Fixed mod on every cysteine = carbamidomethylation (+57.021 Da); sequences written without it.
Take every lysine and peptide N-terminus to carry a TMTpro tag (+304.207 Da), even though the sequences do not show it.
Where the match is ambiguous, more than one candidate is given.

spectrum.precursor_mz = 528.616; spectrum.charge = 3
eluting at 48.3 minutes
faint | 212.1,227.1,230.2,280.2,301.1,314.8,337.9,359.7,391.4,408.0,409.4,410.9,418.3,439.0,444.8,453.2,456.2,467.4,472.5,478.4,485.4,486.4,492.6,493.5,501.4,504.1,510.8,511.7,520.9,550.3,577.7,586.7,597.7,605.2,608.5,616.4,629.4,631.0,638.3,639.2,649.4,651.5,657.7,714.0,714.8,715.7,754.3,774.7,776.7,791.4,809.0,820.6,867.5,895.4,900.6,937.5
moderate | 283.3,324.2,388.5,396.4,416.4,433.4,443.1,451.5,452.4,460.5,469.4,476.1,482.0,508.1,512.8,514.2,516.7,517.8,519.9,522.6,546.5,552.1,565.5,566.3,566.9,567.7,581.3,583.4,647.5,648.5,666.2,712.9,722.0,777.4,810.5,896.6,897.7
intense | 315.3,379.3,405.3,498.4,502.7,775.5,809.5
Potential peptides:
  QLTQPETSYGR, probability 95%
Formula: C62[13C]7H111N17[15N]2O23
Calculated monoisotopic mass: 1582.8276 Da
Matched intensity: 35%
Backbone bonds with an ion: 5 of 10
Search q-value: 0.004
Species: Mus musculus
Observed mass: 1582.826 Da
Order not shown by the fragments: P5-E6, T7-R11
Peak annotations: 388.5 b4++ | 396.4 y7-H2O++ | 405.3 y7++ or a1 | 433.4 b1 | 469.4 y8++ | 519.9 y9++ | 546.5 b2 | 583.4 y5 | 647.5 b3 | 775.5 b4 | 776.7 b4 iso1 | 809.5 y7 | 810.5 y7 iso1 | 937.5 y8

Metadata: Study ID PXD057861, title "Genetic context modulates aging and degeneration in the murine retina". The specimen is from Mus musculus. Proteomics part of a multi-omics study of retinal aging across nine genetically diverse mouse strains (C57BL/6J, 129S1/SvImJ, NZO/HlLtJ, WSB/EiJ, CAST/EiJ, PWK/PhJ, NOD/ShiLtJ, A/J, BALB/cJ) at 4, 12 and 18+ months in both sexes. Retinal samples were randomized into TMTpro 16-plex multiplexes with a pooled carrier channel, so each run mixes strains and ages. Recorded for this sample: material: retina; mixed conditions: nine mouse strains at 4, 12 and 18 months, both sexes, plus pooled carrier channel. Proteolysis: trypsin. The instrument in this experiment was Orbitrap Eclipse; ions were fragmented by CID. The fragment scans are low resolution (about ±0.5 m/z).